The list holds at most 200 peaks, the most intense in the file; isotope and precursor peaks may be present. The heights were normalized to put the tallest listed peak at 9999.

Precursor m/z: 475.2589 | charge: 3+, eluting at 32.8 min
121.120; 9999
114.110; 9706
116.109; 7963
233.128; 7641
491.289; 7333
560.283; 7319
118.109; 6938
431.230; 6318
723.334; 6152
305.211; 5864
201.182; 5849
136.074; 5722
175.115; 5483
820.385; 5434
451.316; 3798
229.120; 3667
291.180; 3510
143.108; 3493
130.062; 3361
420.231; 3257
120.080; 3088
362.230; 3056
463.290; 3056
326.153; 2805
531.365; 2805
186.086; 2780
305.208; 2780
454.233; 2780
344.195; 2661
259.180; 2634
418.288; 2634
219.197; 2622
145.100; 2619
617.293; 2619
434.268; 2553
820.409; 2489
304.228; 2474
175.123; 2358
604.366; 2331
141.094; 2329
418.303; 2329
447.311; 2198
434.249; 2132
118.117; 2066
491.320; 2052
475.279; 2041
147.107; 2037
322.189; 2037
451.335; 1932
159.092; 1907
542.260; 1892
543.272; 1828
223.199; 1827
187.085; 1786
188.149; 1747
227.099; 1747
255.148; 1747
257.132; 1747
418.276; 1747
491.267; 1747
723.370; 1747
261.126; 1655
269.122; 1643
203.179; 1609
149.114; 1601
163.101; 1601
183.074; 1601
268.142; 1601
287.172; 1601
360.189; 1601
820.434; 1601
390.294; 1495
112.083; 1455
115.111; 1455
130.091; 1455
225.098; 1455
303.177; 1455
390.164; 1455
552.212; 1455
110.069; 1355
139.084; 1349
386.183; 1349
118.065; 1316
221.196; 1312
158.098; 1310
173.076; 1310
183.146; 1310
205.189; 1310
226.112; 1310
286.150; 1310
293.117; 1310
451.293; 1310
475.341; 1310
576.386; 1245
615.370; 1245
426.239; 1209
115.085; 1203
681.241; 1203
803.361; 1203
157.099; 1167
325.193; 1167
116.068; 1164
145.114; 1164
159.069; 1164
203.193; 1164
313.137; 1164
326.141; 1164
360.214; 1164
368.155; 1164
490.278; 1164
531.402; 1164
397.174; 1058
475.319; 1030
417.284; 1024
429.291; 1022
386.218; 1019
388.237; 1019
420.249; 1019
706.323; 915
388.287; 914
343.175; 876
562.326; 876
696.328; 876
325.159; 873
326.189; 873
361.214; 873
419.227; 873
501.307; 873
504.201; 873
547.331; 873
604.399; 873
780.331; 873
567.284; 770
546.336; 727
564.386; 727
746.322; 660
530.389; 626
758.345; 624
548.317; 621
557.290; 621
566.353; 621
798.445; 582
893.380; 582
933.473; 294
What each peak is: reporter = 114.11 | reporter = 115.11 | reporter = 116.11 | reporter = 118.11 | reporter = 118.12 | reporter = 121.12 | Imm-Y = 136.07 | Imm-W = 159.09 | y1 = 175.12 | y2-NH3 = 286.15 | y2 = 303.18 | whole tag = 305.21 | y3-NH3 = 343.18 | y3 = 360.19 | int PYE = 390.16 | y4 = 431.23 | a1 = 463.29 | b1 = 491.29 | y5-H2O = 542.26 | y5 = 560.28 | a2 = 576.39 | b2 = 604.37 | y6 = 723.33 | y7-NH3 = 803.36 | y7 = 820.39 | y8 = 933.47
Top candidate: [iTRAQ8plex]-WLPYEAGQR
Estimated probability: 99%
PTMs: an iTRAQ 8-plex tag on the N-terminus; Chemical formula: C59[13C]7H98N17[15N]O17; Error: -1.0 ppm; Matched intensity: 34%; Bond coverage: 8 of 8; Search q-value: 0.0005; Protein match: SH3 domain-containing protein (DSP, A0ABI7XPD1); Species: Felis catus; Precursor neutral mass: 1422.755 Da; Order not fixed by the main ion series: none

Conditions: In terms of species, the sample is from Felis catus. The sample: time: 7 days post-infection. The digest was prepared with trypsin. Run on TripleTOF 5600.